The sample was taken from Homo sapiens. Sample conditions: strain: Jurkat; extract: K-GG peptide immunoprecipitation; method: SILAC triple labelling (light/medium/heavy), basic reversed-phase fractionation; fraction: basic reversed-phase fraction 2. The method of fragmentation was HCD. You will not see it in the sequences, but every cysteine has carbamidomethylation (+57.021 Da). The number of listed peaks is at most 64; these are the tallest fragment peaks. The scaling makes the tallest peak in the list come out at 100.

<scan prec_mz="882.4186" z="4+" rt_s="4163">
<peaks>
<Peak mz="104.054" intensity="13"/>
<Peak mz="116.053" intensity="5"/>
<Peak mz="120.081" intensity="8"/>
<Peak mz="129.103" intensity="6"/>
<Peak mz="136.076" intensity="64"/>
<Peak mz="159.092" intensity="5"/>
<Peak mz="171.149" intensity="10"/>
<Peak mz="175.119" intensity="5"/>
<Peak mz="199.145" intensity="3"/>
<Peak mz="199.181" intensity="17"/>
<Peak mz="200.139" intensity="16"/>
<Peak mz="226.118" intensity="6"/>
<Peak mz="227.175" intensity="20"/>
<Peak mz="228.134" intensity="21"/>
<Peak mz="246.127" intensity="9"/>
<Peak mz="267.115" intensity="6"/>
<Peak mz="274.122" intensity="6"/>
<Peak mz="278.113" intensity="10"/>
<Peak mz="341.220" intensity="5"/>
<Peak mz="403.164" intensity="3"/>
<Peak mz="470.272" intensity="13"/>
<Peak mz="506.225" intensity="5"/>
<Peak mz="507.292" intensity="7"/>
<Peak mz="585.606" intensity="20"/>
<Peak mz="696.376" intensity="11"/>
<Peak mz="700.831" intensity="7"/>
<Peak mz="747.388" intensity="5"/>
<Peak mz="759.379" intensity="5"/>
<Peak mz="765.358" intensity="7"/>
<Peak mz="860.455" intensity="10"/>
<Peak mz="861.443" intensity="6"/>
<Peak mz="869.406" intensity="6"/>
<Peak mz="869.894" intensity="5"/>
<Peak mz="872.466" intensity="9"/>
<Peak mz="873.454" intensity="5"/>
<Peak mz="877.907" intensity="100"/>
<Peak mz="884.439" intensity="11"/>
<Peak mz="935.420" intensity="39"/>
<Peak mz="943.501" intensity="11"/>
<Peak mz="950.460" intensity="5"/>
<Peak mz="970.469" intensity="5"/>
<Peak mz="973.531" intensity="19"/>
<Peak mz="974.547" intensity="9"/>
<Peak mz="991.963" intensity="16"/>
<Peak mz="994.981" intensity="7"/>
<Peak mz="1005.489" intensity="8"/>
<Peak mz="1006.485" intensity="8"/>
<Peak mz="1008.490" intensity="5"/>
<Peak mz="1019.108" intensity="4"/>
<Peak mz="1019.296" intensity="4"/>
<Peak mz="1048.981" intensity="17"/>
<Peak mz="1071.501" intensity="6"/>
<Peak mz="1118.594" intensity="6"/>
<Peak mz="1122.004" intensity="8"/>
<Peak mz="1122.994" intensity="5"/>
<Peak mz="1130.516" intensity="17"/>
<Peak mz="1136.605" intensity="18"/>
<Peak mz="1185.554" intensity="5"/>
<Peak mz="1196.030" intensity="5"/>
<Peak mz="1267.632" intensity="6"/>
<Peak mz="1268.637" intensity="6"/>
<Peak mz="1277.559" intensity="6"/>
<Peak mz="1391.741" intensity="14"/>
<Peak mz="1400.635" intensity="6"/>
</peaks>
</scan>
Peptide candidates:
1. LLVGAADGYLYMYNLDPQEGGECALMKQ[+0.9840]HRL - high, 90%
Modified residues: deamidation on Q28
Mass error: -7.9 ppm
Bond coverage: 12 of 30
Protein match: WD repeat domain phosphoinositide-interacting protein 2 (WIPI2, Q9Y4P8)
Observed mass: 3525.645 Da
Fragment assignments: imm M 104.054; imm Y 136.076; a2 199.181; b2 227.175; y5 3+ 228.134; y15 3+ 585.606; y12 2+ 700.831; y13 2+ 765.358; b9 860.455; y15-NH3 2+ 869.406; y15 2+ 877.907; y16 2+ 935.420; b10 973.531; y17 2+ 991.963; y18 2+ 1048.981; b11-H2O 1118.594; y19-NH3 2+ 1122.004; y19 2+ 1130.516; b11 1136.605; y20 2+ 1196.030; b12 1267.632; y10-H2O 1268.637; y21 2+ 1277.559; y12 1400.635